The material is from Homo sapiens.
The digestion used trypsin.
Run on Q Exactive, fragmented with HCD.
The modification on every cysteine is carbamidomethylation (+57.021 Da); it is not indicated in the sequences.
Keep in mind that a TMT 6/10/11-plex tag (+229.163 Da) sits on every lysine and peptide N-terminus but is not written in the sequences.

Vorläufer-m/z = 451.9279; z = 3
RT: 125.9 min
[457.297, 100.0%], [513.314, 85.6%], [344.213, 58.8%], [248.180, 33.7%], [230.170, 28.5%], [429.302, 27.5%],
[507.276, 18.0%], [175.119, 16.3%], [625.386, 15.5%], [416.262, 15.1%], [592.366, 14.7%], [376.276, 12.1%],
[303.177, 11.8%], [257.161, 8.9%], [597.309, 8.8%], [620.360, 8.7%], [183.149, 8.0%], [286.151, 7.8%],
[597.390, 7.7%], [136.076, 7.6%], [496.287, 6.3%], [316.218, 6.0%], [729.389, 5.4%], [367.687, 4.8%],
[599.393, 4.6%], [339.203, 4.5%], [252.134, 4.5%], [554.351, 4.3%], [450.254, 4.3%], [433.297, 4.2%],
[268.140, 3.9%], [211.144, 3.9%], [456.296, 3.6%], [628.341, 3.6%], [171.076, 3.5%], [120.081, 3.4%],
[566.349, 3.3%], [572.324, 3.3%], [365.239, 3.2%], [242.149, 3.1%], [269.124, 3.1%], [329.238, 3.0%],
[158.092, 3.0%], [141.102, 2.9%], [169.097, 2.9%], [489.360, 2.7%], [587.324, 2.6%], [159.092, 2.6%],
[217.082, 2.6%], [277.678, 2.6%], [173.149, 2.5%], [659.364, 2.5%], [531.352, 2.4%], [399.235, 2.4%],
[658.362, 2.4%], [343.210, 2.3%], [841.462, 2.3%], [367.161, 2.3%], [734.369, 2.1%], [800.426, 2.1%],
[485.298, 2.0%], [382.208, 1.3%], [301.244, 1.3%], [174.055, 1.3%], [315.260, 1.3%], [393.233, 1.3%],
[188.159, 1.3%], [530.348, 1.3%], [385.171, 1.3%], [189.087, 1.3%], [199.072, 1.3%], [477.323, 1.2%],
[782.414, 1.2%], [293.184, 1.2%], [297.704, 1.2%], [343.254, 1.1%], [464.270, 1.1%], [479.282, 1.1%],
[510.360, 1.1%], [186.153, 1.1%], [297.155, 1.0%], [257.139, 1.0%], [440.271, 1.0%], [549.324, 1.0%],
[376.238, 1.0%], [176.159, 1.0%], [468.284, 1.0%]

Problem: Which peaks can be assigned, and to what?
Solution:
175.119  y1 +R
303.177  y2 +Q
416.262  y3 +L
513.314  y4 +P
257.161  y4 2+
628.341  y5 +D
729.389  y6 +T
800.426  y7 +A
344.213  b1 +N
457.297  b2 +L
554.351  b3 +P
625.386  b4 +A
841.462  b6 +TD
158.092  y1-NH3
286.151  y2-NH3
399.235  y3-NH3
496.287  y4-NH3
782.414  y7-H2O
440.271  b2-NH3
316.218  a1
429.302  a2
597.390  a4
141.102  internal-PA-CO
169.097  internal-PA
183.149  internal-LP-CO
189.087  internal-TD-CO
199.072  internal-TD-H2O
211.144  internal-LP
217.082  internal-TD
242.149  internal-LQ
339.203  internal-PLQ
385.171  internal-PATD
230.170  intact tag

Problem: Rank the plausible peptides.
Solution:
1) NLPATDPLQR - 99%

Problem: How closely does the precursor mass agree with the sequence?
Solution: Calculated m/z: 451.9278; error: +0.3 ppm.

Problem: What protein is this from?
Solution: Extracellular matrix protein 1 (ECM1, Q16610), residues 324 to 333.